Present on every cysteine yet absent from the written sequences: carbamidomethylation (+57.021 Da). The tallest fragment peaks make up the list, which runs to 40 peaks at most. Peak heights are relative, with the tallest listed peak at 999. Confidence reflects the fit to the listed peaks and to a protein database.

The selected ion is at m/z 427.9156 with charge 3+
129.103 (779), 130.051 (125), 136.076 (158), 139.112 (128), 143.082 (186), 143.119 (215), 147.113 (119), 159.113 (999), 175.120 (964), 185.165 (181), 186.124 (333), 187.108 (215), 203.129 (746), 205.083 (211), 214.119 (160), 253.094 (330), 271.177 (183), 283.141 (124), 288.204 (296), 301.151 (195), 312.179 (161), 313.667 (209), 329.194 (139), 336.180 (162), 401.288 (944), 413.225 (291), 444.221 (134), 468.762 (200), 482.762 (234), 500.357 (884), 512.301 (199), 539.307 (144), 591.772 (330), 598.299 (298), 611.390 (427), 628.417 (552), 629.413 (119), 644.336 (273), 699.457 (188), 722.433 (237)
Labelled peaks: y(1) 175.120, b(2) 253.094, y(2)-NH3 271.177, b(5)-H2O²⁺ 283.141, y(2) 288.204, TAQ internal 301.151, y(3) 401.288, y(4) 500.357, y(5)-NH3 611.390, y(5) 628.417, y(6) 699.457
Rank 1: HN(deam)KTTAQVLIR 0.98
Modified residues: deamidation on N2
Theoretical neutral mass: 1280.7201 Da
Share of listed intensity explained: 40%
Backbone bonds with an ion: 7 of 10
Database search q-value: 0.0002
Source protein: Aldo-keto reductase family 1 member B1 (AKR1B1, P15121)
Taxon: Homo sapiens

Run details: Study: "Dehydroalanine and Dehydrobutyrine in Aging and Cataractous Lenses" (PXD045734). Sample species: Homo sapiens. Conditions of this sample: material: lens fiber cells; extract: urea-insoluble fraction; lens region: outer nucleus. Cleavage enzyme: trypsin. Fragment spectra were generated by HCD and measured on Q Exactive.